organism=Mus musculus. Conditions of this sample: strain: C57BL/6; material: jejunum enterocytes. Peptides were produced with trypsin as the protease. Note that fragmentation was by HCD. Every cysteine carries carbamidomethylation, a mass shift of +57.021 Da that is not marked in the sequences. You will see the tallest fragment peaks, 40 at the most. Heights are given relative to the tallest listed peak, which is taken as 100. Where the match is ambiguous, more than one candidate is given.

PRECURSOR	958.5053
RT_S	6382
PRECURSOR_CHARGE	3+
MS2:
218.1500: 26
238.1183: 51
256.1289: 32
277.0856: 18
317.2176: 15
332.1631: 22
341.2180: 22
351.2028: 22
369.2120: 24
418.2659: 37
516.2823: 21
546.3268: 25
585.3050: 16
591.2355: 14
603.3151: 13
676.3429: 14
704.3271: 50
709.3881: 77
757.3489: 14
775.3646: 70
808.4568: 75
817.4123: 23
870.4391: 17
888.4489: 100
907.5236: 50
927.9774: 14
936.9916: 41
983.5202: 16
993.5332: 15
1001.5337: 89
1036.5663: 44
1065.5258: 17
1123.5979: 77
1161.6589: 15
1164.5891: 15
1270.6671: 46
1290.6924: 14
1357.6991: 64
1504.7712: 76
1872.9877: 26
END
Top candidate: AIM(+15.99)ESGVALLPGTIFSFSEVVYQTVAK, confident, 99%
Chemical formula: C132H209N29O40S
Calculated monoisotopic mass: 2872.4932 Da
Precursor error: +0.3 ppm
Matched intensity: 89%
Cleavages seen: 17 of 26
Protein match: Carboxylic ester hydrolase (Ces2g, E9PV38)
Taxon: Mus musculus
Residues whose order the peaks leave open: A1-M3, E4-V7, P11-I14, A26-K27
Annotated peaks: 218.1500 -> y2 | 317.2176 -> y3 | 418.2659 -> y4 | 546.3268 -> y5 | 709.3881 -> y6 | 808.4568 -> y7 | 907.5236 -> y8 | 1036.5663 -> y9 | 1123.5979 -> y10 | 1270.6671 -> y11 | 1357.6991 -> y12 | 1504.7712 -> y13 | 1872.9877 -> y17 | 936.9916 -> y17 2+ | 993.5332 -> y18 2+ | 332.1631 -> b3 | 704.3271 -> b7 | 775.3646 -> b8 | 888.4489 -> b9 | 1001.5337 -> b10 | 927.9774 -> y17-H2O 2+ | 757.3489 -> b8-H2O | 870.4391 -> b9-H2O | 983.5202 -> b10-H2O | 238.1183 -> int(PGT-H2O) | 256.1289 -> int(PGT) | 277.0856 -> int(M(+15.99)E) | 341.2180 -> int(GVAL) | 369.2120 -> int(LPGT) | 516.2823 -> int(PGTIF) | 603.3151 -> int(PGTIFS)